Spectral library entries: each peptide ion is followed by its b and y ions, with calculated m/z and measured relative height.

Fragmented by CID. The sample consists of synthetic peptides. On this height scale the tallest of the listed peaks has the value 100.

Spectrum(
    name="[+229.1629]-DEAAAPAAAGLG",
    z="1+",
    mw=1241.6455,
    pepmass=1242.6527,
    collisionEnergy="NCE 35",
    peak_list=[(345.197, 1, "b1"), (474.240, 20, "b2"), (545.277, 24, "b3"), (556.309, 10, "y7"), (616.314, 56, "b4"), (627.346, 2, "y8"), (687.351, 100, "b5"), (769.420, 1, "y10"), (784.404, 4, "b6"), (855.441, 17, "b7"), (898.463, 3, "y11"), (926.478, 21, "b8"), (997.515, 19, "b9"), (1054.537, 10, "b10"), (1167.621, 6, "b11")]
)

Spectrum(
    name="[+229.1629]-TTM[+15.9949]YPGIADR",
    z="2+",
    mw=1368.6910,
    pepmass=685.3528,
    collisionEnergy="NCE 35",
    peak_list=[(290.146, 3, "y2"), (331.218, 18, "b1"), (361.183, 3, "y3"), (432.266, 12, "b2"), (474.267, 1, "y4"), (531.289, 3, "y5"), (579.301, 16, "b3"), (628.341, 36, "y6"), (742.364, 40, "b4"), (791.405, 19, "y7"), (839.417, 2, "b5"), (896.439, 7, "b6"), (938.440, 7, "y8"), (1009.523, 22, "b7"), (1039.488, 25, "y9"), (1080.560, 13, "b8"), (1195.587, 100, "b9")]
)

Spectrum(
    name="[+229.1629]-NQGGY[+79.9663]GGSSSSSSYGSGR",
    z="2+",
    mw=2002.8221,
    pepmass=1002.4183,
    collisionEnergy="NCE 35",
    peak_list=[(319.172, 2, "y3"), (344.213, 26, "b1"), (376.194, 34, "y4"), (444.196, 43, "y9^2+"), (472.272, 100, "b2"), (529.293, 26, "b3"), (539.257, 52, "y5"), (586.315, 45, "b4"), (588.250, 7, "y13^2+"), (626.289, 42, "y6"), (709.765, 3, "y14^2+"), (713.321, 75, "y7"), (766.786, 10, "y16^2+"), (800.353, 62, "y8"), (829.344, 55, "b5"), (830.815, 31, "y17^2+"), (886.366, 22, "b6"), (887.385, 93, "y9"), (943.387, 67, "b7"), (974.417, 72, "y10"), (1030.419, 22, "b8"), (1061.449, 32, "y11"), (1117.451, 10, "b9"), (1118.471, 20, "y12"), (1175.492, 36, "y13"), (1204.483, 9, "b10"), (1291.515, 3, "b11"), (1378.547, 13, "b12"), (1418.522, 13, "y14"), (1465.579, 9, "b13"), (1475.543, 24, "y15"), (1532.565, 55, "y16"), (1628.643, 11, "b14"), (1685.664, 8, "b15"), (1772.696, 4, "b16"), (1829.718, 14, "b17")]
)

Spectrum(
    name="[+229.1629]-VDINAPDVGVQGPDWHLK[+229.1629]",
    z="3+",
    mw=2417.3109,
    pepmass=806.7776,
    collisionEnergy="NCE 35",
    peak_list=[(313.713, 11, "y3^2+"), (329.239, 4, "b1"), (376.276, 52, "y1"), (406.753, 24, "y4^2+"), (444.266, 29, "b2"), (464.266, 2, "y5^2+"), (489.360, 67, "y2"), (512.792, 24, "y6^2+"), (541.303, 51, "y7^2+"), (557.350, 10, "b3"), (605.333, 9, "y8^2+"), (626.419, 62, "y3"), (654.867, 11, "y9^2+"), (671.393, 30, "b4"), (683.377, 27, "y10^2+"), (732.912, 47, "y11^2+"), (742.430, 100, "b5"), (790.425, 5, "y12^2+"), (812.498, 27, "y4"), (839.482, 33, "b6"), (874.470, 11, "y14^2+"), (927.525, 9, "y5"), (931.492, 7, "y15^2+"), (954.509, 75, "b7"), (965.486, 28, "b16^2+"), (988.034, 22, "y16^2+"), (1022.029, 35, "b17^2+"), (1024.578, 44, "y6"), (1045.547, 9, "y17^2+"), (1053.578, 33, "b8"), (1081.599, 75, "y7"), (1110.599, 40, "b9"), (1209.668, 49, "b10"), (1308.726, 4, "y9"), (1337.726, 31, "b11"), (1365.748, 9, "y10"), (1394.748, 13, "b12"), (1464.816, 1, "y11"), (1606.827, 13, "b14"), (1676.896, 2, "y13"), (1792.907, 3, "b15")]
)

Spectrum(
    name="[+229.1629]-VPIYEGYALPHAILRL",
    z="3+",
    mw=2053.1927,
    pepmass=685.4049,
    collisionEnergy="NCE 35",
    peak_list=[(288.203, 2, "y2"), (293.208, 2, "y5^2+"), (329.239, 5, "b1"), (361.737, 10, "y6^2+"), (401.287, 9, "y3"), (410.264, 24, "y7^2+"), (466.806, 3, "y8^2+"), (502.324, 3, "y9^2+"), (514.371, 6, "y4"), (539.375, 11, "b3"), (583.856, 6, "y10^2+"), (585.408, 34, "y5"), (612.367, 7, "y11^2+"), (676.888, 3, "y12^2+"), (702.439, 7, "b4"), (722.467, 7, "y6"), (735.403, 5, "b11^2+"), (758.420, 2, "y13^2+"), (770.922, 8, "b12^2+"), (819.520, 100, "y7"), (827.464, 10, "b13^2+"), (831.481, 9, "b5"), (863.488, 11, "y15^2+"), (884.006, 3, "b14^2+"), (888.503, 42, "b6"), (932.604, 12, "y8"), (1003.641, 8, "y9"), (1051.566, 5, "b7"), (1122.603, 16, "b8"), (1166.704, 1, "y10"), (1223.726, 2, "y11"), (1235.687, 14, "b9")]
)

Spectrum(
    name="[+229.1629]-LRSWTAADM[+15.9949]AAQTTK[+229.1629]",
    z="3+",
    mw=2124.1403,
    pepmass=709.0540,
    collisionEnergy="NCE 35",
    peak_list=[(376.276, 19, "y1"), (472.779, 5, "b6^2+"), (477.323, 30, "y2"), (508.298, 5, "b7^2+"), (565.811, 100, "b8^2+"), (578.371, 54, "y3"), (639.329, 41, "b9^2+"), (674.848, 38, "b10^2+"), (677.348, 11, "y11^2+"), (772.467, 3, "b4"), (774.396, 46, "b12^2+"), (777.467, 24, "y5"), (824.919, 14, "b13^2+"), (848.504, 11, "y6"), (875.443, 8, "b14^2+"), (891.954, 5, "y14^2+"), (944.552, 5, "b6"), (995.539, 22, "y7"), (1015.589, 5, "b7"), (1130.616, 8, "b8")]
)

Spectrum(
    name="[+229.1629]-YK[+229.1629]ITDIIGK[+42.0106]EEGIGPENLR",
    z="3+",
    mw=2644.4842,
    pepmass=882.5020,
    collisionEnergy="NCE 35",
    peak_list=[(288.203, 2, "y2"), (343.185, 6, "y6^2+"), (375.749, 4, "b2^2+"), (393.234, 1, "b1"), (402.246, 6, "y3"), (428.238, 2, "y8^2+"), (432.291, 4, "b3^2+"), (482.815, 9, "b4^2+"), (492.759, 1, "y9^2+"), (531.289, 5, "y4"), (540.329, 100, "b5^2+"), (557.280, 1, "y10^2+"), (596.871, 60, "b6^2+"), (628.341, 34, "y5"), (642.333, 7, "y11^2+"), (653.413, 60, "b7^2+"), (670.844, 6, "y12^2+"), (681.924, 29, "b8^2+"), (685.363, 90, "y6"), (727.386, 5, "y13^2+"), (750.491, 8, "b2"), (766.976, 60, "b9^2+"), (783.928, 5, "y14^2+"), (798.447, 26, "y7"), (831.498, 73, "b10^2+"), (841.441, 3, "y15^2+"), (855.468, 65, "y8"), (863.576, 32, "b3"), (891.965, 3, "y16^2+"), (896.019, 25, "b11^2+"), (924.530, 81, "b12^2+"), (948.507, 5, "y17^2+"), (964.623, 9, "b4"), (981.072, 64, "b13^2+"), (984.511, 31, "y9"), (1009.582, 25, "b14^2+"), (1058.109, 4, "b15^2+"), (1079.650, 26, "b5"), (1113.553, 27, "y10"), (1122.630, 9, "b16^2+"), (1127.136, 5, "y18^2+"), (1179.651, 9, "b17^2+"), (1192.734, 24, "b6"), (1236.193, 24, "b18^2+"), (1283.659, 7, "y11"), (1305.818, 17, "b7"), (1340.680, 32, "y12"), (1362.840, 5, "b8"), (1453.765, 7, "y13"), (1532.945, 3, "b9"), (1566.849, 16, "y14"), (1661.988, 1, "b10")]
)

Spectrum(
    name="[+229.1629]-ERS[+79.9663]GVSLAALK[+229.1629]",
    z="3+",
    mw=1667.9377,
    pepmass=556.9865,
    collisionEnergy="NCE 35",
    peak_list=[(258.161, 5, "b2^2+"), (341.660, 22, "b3^2+"), (359.213, 7, "b1"), (370.171, 8, "b4^2+"), (376.276, 68, "y1"), (416.279, 1, "y6^2+"), (419.705, 79, "b5^2+"), (463.221, 25, "b6^2+"), (465.813, 2, "y7^2+"), (489.360, 79, "y2"), (494.324, 9, "y8^2+"), (515.314, 16, "b2"), (519.763, 31, "b7^2+"), (560.397, 14, "y3"), (577.823, 3, "y9^2+"), (590.800, 100, "b9^2+"), (631.434, 67, "y4"), (647.342, 54, "b10^2+"), (655.873, 7, "y10^2+"), (739.334, 2, "b4"), (744.518, 27, "y5"), (831.550, 38, "y6"), (838.402, 4, "b5"), (930.619, 1, "y7"), (987.640, 7, "y8")]
)

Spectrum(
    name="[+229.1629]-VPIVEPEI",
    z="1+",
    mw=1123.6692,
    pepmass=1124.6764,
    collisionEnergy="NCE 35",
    peak_list=[(329.239, 7, "b1"), (358.197, 4, "y3"), (426.291, 2, "b2"), (487.240, 1, "y4"), (539.375, 14, "b3"), (638.444, 24, "b4"), (767.486, 100, "b5"), (796.445, 34, "y7"), (864.539, 2, "b6"), (993.582, 13, "b7")]
)